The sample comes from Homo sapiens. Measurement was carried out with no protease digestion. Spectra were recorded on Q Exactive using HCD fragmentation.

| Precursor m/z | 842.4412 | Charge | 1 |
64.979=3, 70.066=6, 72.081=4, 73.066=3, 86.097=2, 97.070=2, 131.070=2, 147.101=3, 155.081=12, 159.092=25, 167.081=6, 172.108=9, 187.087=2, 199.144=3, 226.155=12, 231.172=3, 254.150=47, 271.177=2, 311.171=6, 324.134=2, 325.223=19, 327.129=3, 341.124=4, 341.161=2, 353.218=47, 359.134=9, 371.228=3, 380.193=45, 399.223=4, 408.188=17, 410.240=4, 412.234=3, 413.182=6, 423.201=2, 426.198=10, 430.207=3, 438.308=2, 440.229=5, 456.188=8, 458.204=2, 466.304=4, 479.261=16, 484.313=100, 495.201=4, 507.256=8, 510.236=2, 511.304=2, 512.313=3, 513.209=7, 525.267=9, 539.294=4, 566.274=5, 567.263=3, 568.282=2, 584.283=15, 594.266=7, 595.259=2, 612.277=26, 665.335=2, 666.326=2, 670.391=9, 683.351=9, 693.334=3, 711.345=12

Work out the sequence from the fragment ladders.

Charge 1+ and m/z 842.4412 put the neutral mass of the precursor at 841.434 Da.

y ladder, read from the C-terminal end, beginning with water plus a proton (19.018):
y2 231.172: +212.154 = a gap (could be L/I + V, in either order)
y? 484.313: +253.141 = a gap (could be P + R, in either order)
y? 670.391: +186.078 = W
Step from the last y ion to MH+: 172.05 = a gap (could be D + G, in either order)

The b ions, taken from the N-terminus, build up from a proton (1.007):
b? 359.134: +358.127 = unidentified residues
b? 456.188: +97.054 = P
b? 513.209: +57.021 = G
b? 612.277: +99.068 = V
b? 711.345: +99.068 = V
What remains between the final b ion and the whole peptide (MH+, less water)? 113.09 = L/I

Sequence with mass gaps: <172.05>WPGVVL. Each L may be isoleucine.

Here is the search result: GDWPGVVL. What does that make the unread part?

Gap 172.05 -> GD (172.048)
Peptide mass: 841.433 Da (calculated).

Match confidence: 0.99
Fragment ions: 70.066 (immonium P), 72.081 (immonium V), 86.097 (immonium L/I), 159.092 (immonium W), 231.172 (y2), 254.150 (internal-PGV), 341.161 (internal-WPG), 353.218 (internal-PGVV), 359.134 (b3), 440.229 (internal-WPGV), 456.188 (b4), 484.313 (y5), 495.201 (b5-18), 513.209 (b5), 584.283 (a6), 594.266 (b6-18), 612.277 (b6), 670.391 (y6), 683.351 (a7), 693.334 (b7-18), 711.345 (b7)